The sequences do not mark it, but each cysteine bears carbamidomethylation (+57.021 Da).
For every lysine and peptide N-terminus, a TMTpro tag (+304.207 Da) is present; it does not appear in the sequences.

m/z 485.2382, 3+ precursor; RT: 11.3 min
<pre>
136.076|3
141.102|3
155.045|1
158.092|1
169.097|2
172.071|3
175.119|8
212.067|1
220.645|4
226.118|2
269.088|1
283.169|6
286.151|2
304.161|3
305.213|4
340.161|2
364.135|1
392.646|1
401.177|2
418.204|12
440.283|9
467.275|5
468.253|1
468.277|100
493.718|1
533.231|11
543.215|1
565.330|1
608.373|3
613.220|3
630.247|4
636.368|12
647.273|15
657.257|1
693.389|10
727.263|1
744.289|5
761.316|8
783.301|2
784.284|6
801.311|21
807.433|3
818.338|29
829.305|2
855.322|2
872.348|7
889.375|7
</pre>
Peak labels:
- 175.119: y1 +R
- 304.161: y2 +E
- 418.204: y3 +N
- 533.231: y4 +D
- 647.273: y5 +N
- 761.316: y6 +N
- 818.338: y7 +G
- 889.375: y8 +A
- 493.718: y9++ +P
- 468.277: b1 +Y
- 565.330: b2 +P
- 636.368: b3 +A
- 693.389: b4 +G
- 807.433: b5 +N
- 158.092: y1-NH3
- 286.151: y2-H2O
- 401.177: y3-NH3
- 630.247: y5-NH3
- 744.289: y6-NH3
- 801.311: y7-NH3
- 872.348: y8-NH3
- 440.283: a1
- 608.373: a3
- 141.102: internal PA-CO
- 169.097: internal PA
- 172.071: internal GN
- 226.118: internal PAG
- 340.161: internal PAGN
- 136.076: immonium Y
- 305.213: tag ion
Rank 1: YPAGNNDNER, probability 99%
Modifications: only the fixed ones
Formula: C54[13C]7H93N17[15N]2O22
Calculated monoisotopic mass: 1452.6918 Da
Precursor error: +0.7 ppm
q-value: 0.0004
Protein: Neurexin-1 (Nrxn1, Q9CS84)
Position in protein: 1244-1253
Organism: Mus musculus
Precursor neutral mass: 1452.693 Da

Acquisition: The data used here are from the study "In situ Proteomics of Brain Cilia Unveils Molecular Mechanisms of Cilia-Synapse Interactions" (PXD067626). Sample organism: Mus musculus. Recorded for this sample: extract: streptavidin-enriched biotinylated proteins; fraction: fraction 1. Protease: trypsin. Fragmentation technique: HCD.